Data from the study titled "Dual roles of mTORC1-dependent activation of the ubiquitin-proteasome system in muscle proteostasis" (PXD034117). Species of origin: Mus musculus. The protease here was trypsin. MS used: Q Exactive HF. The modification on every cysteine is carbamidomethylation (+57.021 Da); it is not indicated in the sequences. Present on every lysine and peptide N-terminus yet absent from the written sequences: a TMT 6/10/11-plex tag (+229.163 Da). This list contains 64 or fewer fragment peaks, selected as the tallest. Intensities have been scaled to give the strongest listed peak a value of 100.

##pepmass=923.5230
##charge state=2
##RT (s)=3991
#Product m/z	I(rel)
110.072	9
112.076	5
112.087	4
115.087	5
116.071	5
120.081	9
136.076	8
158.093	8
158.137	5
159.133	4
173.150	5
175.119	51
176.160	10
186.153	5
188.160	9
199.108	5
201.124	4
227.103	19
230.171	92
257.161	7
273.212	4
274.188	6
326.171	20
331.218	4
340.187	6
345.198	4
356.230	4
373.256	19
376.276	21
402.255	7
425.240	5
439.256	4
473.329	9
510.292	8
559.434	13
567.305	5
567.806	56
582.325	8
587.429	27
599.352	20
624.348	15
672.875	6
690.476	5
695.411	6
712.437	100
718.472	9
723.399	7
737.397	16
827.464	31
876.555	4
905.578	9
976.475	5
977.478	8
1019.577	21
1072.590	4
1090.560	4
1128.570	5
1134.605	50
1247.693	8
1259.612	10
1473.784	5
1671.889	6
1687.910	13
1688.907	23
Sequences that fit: {"KMWDDLPEVVR": "99%"}
PTMs: only the fixed ones; Calculated mass: 1845.0224 Da; Explained intensity: 75%; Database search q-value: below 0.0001; Order not shown by the fragments: W3-D4
Interpreted peaks: y1 175.119, y2 274.188, y3 373.256, y5 599.352, y6 712.437, y7 827.464, y9 1128.570, y10 1259.612, b1 587.429, b2 718.472, b4 1019.577, b5 1134.605, b5^2 567.806, b6 1247.693, b6^2 624.348, b7^2 672.875, b8 1473.784, b8^2 737.397, y1-NH3 158.093, y2-NH3 257.161, y3-NH3 356.230, y5-NH3 582.325, y6-NH3 695.411, a1 559.434, a2 690.476, a3 876.555, PE-CO internal 199.108, PE internal 227.103, DLP internal 326.171, LPE internal 340.187, PEVV internal 425.240, LPEV internal 439.256, imm(R-NH3) 112.087, intact tag 230.171